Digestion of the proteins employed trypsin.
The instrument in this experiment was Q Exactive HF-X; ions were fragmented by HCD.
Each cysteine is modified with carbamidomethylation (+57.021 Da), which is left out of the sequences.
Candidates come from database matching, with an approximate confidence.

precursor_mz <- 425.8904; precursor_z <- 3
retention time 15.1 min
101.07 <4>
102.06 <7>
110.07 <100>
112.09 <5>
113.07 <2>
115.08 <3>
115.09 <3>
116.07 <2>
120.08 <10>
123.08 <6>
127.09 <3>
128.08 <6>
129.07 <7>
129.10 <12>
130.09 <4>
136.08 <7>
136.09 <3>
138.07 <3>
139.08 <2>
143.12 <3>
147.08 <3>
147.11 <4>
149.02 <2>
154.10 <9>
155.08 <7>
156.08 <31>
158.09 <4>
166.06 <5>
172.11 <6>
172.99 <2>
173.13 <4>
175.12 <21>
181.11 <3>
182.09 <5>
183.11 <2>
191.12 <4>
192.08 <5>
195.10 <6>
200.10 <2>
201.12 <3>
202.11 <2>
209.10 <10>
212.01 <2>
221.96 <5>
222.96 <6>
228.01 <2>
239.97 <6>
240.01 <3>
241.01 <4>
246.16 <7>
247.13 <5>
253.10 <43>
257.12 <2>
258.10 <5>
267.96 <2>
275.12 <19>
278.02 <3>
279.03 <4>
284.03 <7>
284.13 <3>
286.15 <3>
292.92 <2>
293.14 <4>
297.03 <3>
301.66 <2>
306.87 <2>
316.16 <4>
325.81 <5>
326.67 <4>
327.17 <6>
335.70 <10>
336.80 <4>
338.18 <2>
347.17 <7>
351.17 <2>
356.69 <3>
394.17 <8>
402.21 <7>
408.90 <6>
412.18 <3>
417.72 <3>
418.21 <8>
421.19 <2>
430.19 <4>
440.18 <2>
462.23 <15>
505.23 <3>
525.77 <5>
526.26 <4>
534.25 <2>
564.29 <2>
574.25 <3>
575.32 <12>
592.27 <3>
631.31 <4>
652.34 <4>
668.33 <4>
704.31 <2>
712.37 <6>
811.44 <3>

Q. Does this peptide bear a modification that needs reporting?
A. Modifications to report: none.

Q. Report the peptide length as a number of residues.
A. Residues: 11.

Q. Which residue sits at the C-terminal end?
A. R, that is, arginine.

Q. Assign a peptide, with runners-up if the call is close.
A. AHQQVHISEAR
Match confidence: 0.99

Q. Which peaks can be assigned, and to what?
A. 101.07: imm Q; 102.06: imm E; 110.07: imm H; 112.09: imm R-NH3; 158.09: y1-NH3; 175.12: y1; 181.11: a2; 209.10: b2; 246.16: y2; 338.18: int(HIS); 351.17: b6^2+; 356.69: y6^2+; 402.21: y10^3+; 462.23: y4; 525.77: y9-NH3^2+; 564.29: b5; 575.32: y5; 712.37: y6; 811.44: y7